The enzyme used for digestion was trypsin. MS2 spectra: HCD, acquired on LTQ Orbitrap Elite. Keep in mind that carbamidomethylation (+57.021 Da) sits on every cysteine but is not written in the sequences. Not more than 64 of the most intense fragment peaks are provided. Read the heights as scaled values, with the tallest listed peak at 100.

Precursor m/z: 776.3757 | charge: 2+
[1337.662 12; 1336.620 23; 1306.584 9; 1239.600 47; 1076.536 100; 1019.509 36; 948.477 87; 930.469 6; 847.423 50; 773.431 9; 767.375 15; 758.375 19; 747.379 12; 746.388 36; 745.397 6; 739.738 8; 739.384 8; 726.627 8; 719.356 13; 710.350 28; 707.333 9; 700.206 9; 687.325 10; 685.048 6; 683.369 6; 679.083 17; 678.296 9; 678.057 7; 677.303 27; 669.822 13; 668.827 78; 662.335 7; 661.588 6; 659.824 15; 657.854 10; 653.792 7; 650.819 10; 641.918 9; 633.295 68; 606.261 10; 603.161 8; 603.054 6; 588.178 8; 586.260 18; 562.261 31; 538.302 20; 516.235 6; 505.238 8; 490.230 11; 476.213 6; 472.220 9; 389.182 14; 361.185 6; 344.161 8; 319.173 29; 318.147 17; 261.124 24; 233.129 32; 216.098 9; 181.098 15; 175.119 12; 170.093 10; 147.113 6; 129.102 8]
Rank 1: GGTPYGATTIAGADGSR (0.99)
Modified residues: none | Elemental formula: C64H102N20O25 | Intensity explained: 67% | Order taken from the database: A13-D14, G15-S16
Fragment assignments: y1+ at 175.119 | b3+ at 216.098 | int(PY-CO) at 233.129 | int(PY) at 261.124 | int(PYG) at 318.147 | y3+ at 319.173 | int(PYGA) at 389.182 | b5+ at 476.213 | int(PYGAT) at 490.230 | y5+ at 505.238 | y6+ at 562.261 | b7-H2O+ at 586.260 | y7+ at 633.295 | y14-H2O++ at 659.824 | y14++ at 668.827 | y15-H2O++ at 710.350 | y15++ at 719.356 | y8+ at 746.388 | precursor-H2O++ at 767.375 | y9+ at 847.423 | y10-H2O+ at 930.469 | y10+ at 948.477 | y11+ at 1019.509 | y12+ at 1076.536 | y13+ at 1239.600